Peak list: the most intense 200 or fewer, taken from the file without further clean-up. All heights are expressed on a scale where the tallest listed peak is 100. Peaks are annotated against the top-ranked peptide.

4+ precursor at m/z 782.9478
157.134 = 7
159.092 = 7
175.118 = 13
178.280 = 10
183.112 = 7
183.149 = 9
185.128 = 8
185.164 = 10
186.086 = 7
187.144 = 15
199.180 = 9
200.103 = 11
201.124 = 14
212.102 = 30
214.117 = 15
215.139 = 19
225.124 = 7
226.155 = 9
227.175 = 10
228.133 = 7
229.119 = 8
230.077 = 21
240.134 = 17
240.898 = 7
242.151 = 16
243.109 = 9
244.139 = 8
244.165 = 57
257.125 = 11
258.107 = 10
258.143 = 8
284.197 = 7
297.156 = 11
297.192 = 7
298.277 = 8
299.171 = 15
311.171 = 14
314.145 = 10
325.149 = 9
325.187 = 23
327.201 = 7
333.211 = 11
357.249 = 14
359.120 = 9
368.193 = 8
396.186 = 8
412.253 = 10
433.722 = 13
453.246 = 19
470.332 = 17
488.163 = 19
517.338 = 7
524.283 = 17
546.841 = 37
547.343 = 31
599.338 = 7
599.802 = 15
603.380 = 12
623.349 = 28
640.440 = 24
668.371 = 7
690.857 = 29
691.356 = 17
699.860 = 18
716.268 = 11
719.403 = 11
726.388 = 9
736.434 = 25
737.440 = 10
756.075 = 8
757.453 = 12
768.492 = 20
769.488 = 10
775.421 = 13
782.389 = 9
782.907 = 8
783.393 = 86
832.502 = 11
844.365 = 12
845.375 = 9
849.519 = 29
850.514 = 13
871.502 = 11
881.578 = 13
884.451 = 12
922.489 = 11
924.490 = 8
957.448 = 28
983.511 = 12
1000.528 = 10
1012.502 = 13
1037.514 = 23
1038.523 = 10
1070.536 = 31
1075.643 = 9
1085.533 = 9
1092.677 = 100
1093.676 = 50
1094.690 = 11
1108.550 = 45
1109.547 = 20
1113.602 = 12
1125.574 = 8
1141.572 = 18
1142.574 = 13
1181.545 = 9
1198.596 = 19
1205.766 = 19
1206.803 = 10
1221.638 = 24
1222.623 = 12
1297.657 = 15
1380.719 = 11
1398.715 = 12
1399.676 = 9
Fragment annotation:
244.165 y2 +PK
357.249 y3 +L
470.332 y4 +L
640.440 y6 +AV
768.492 y7 +Q
881.578 y8 +I
1092.677 y10 +PN
546.841 y10++
1205.766 y11 +L
603.380 y11++
230.077 b2 +ND
359.120 b3 +E
488.163 b4 +E
716.268 b6 +LN(deam)
844.365 b7 +K
957.448 b8 +L
1070.536 b9 +L
1141.572 b10 +A
1198.596 b11 +G
599.802 b11++
1297.657 b12 +V
1398.715 b13 +T
699.860 b13++
884.451 b17++
226.155 y2-H2O
1075.643 y10-NH3
1380.719 b13-H2O
690.857 b13-H2O++
157.134 internal LA-CO
183.112 internal VT-H2O
185.128 internal LA
186.086 internal QG
187.144 internal TI-CO
199.180 internal LL-CO
200.103 internal AQ
201.124 internal VT
212.102 internal PN
214.117 internal GGV
215.139 internal TI
227.175 internal LL
228.133 internal NI
229.119 internal LN(deam)
240.134 internal GVT-H2O
242.151 internal IQ
243.109 internal QGG
257.125 internal AQG
258.143 internal GVT
284.197 internal AVL
299.171 internal QAV
314.145 internal AQGG
325.187 internal LPN
327.201 internal GGVL
412.253 internal IQAV
453.246 internal PNIQ
524.283 internal PNIQA
623.349 internal PNIQAV
547.343 y10++ M+1
691.356 b13-H2O++ M+1
845.375 b7 M+1
1093.676 y10 M+1
1142.574 b10 M+1
Possible identities:
* NDEELN(deam)KLLAGVTIAQGGVLPNIQAVLLPK: 98%
PTMs: deamidation on N6; Explained intensity: 61%; Bonds covered: 20 of 29; Neutral mass: 3127.762 Da; Residues whose order the peaks leave open: N1-D2, L5-N6, I14-G17, G18-V19, P21-N22, A25-V26, P29-K30

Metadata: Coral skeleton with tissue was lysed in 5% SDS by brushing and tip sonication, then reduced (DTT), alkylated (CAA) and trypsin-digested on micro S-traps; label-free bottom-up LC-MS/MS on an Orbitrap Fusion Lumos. Experimental condition: organism: Dichocoenia stokesii; material: coral nubbin (tissue with skeleton). Proteolytic enzyme: trypsin. Mass spectrometer: Orbitrap Fusion Lumos.